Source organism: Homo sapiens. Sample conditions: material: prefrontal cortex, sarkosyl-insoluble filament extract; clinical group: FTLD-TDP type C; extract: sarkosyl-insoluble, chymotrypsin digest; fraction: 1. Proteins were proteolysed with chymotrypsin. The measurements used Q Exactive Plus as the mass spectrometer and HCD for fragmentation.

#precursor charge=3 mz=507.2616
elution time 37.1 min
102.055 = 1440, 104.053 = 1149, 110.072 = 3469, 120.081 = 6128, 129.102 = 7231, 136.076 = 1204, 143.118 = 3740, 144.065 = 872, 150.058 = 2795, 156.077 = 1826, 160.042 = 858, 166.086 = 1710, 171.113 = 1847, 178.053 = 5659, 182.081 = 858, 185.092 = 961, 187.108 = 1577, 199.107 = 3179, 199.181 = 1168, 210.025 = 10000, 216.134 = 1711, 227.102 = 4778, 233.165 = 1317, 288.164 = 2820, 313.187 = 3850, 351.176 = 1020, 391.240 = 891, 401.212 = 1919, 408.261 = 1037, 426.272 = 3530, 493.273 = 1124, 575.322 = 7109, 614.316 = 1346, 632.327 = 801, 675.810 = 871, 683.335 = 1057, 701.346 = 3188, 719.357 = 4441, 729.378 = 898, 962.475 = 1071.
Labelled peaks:
mz,ion
150.06,y1
391.24,y3
575.32,y5
288.16,y5(2+)
401.21,y7(2+)
216.13,b2
632.33,b6
719.36,b7
199.11,b2-NH3
614.32,b6-H2O
701.35,b7-H2O
351.18,b7-H2O(2+)
313.19,internal PSK
426.27,internal PSKI
102.06,imm. E
104.05,imm. M
Sequence: KSVESTSPEPSKIM
Match confidence: 0.90
Calculated mass: 1518.7600 Da; Protein: Protein SON (SON, P18583); Protein positions: 277-290; Species: Homo sapiens; Observed mass: 1518.763 Da; Residues whose order the peaks leave open: K1-S2, V3-T6, P8-E9, P10-S11, K12-I13